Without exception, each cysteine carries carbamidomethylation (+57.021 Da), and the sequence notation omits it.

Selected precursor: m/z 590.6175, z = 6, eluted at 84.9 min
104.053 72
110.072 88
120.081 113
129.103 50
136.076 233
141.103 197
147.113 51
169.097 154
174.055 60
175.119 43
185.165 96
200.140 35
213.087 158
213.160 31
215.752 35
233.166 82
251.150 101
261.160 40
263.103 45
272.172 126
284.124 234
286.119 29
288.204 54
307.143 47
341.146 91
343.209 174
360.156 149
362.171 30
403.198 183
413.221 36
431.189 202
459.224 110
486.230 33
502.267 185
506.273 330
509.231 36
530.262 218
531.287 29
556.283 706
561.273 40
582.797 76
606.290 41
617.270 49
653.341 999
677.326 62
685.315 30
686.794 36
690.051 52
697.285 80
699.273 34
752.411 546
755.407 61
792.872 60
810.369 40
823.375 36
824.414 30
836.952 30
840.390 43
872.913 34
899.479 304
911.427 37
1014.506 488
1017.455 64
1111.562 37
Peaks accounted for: y1 at 147.113, y4 at 486.230, y5 at 617.270, y9 at 1017.455, y9++ at 509.231, y14++ at 823.375, y15++ at 872.913, b2 at 213.160, b13++ at 792.872, b14+++ at 561.273, y1-H2O at 129.103, a2 at 185.165, imm M at 104.053, imm H at 110.072, imm F at 120.081, imm Y at 136.076
Best hit: IVHHTSFEMMKENPLVNYTHLPTAMMDHSK, strong
Mods: none; Monoisotopic mass: 3537.6666 Da; Mass error: -1.5 ppm; Backbone bonds with an ion: 9 of 29; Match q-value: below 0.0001; From protein: Sulfotransferase 1B1 (Sult1b1, Q9QWG7); Taxon: Mus musculus; Precursor neutral mass: 3537.661 Da

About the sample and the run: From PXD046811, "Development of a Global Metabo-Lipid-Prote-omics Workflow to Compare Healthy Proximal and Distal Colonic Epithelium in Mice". The biological source of the sample is Mus musculus. Experimental condition: genotype: wild type; health: healthy. The protein sample was treated with trypsin for digestion. Fragmentation: HCD; instrument: Q Exactive HF-X.